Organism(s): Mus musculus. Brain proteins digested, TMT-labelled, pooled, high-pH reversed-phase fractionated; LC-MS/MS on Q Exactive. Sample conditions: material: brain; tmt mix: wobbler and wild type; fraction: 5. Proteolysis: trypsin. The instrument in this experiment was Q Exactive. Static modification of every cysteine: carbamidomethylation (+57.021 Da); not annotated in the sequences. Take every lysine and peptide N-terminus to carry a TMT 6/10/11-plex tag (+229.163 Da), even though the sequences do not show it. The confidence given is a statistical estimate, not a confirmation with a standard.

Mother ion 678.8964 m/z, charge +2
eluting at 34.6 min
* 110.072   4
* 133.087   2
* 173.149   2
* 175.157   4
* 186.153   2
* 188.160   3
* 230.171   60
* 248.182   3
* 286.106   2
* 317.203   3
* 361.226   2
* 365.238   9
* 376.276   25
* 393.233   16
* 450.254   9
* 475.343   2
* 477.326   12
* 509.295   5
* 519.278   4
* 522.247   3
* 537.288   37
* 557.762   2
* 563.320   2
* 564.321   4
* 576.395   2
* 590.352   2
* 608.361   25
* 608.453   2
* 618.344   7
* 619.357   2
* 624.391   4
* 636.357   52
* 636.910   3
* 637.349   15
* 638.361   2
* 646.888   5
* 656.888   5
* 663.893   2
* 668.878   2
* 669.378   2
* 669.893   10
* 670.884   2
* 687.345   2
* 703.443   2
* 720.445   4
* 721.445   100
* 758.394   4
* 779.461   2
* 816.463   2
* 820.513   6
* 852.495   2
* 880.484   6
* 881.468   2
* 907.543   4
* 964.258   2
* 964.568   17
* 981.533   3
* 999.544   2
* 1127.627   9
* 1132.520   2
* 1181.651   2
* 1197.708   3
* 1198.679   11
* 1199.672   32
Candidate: YGSVPFTK
Estimated probability: 99%
Formula: C59[13C]8H103N11[15N]2O16 | Share of listed intensity explained: 71% | Cleavages seen: 7 of 7 | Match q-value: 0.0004 | Measured neutral mass: 1355.778 Da
Labelled peaks:
230.17  whole tag
361.23  y4²⁺
365.24  a1
376.28  y1
393.23  b1
450.25  b2
477.33  y2
509.30  a3
519.28  b3-H2O
537.29  b3
608.36  a4
618.34  b4-H2O
624.39  y3
636.36  b4
669.89  precursor-H2O²⁺
721.45  y4
820.51  y5
880.48  b6
907.54  y6
964.57  y7
981.53  b7